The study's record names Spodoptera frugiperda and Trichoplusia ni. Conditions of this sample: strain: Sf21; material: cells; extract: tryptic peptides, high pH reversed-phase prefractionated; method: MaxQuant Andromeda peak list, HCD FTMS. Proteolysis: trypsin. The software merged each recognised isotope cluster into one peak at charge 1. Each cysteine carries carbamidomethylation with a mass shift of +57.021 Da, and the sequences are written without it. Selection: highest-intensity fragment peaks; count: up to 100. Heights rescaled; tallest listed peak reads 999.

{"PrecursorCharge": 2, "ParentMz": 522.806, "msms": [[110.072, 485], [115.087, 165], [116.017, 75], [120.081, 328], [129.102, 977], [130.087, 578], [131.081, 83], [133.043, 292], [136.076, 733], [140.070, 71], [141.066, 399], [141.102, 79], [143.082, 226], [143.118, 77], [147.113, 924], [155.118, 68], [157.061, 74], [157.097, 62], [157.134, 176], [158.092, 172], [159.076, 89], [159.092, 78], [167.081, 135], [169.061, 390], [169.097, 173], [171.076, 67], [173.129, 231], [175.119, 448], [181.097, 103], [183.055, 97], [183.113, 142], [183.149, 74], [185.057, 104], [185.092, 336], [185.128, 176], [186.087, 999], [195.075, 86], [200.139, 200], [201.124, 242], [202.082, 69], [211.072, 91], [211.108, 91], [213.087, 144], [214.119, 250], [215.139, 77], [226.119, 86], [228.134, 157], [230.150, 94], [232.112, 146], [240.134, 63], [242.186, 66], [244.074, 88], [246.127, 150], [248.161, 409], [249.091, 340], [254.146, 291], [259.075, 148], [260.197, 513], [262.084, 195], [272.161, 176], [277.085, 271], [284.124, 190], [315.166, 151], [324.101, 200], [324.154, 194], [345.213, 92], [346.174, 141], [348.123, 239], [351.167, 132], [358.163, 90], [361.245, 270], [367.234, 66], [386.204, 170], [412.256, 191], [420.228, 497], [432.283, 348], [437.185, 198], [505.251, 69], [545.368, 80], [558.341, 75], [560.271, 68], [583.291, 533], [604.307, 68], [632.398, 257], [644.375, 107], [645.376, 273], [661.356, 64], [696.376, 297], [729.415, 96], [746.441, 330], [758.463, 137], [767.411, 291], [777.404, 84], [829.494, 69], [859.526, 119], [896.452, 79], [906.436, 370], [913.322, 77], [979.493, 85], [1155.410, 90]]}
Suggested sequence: ANLNSIALTK
Estimated confidence: 99%
Share of listed intensity explained: 31%
Bonds covered: 8 of 9
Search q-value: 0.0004
Matched peaks:
* 147.113 = y_1
* 248.161 = y_2
* 361.245 = y_3
* 432.283 = y_4
* 545.368 = y_5
* 632.398 = y_6
* 746.441 = y_7
* 859.526 = y_8
* 186.087 = b_2
* 129.102 = y_1-H2O
* 130.087 = y_1-NH3
* 230.150 = y_2-H2O
* 729.415 = y_7-NH3
* 169.061 = b_2-NH3
* 158.092 = a_2
* 272.161 = internal-SIA
* 315.166 = internal-LNS
* 386.204 = internal-NSIA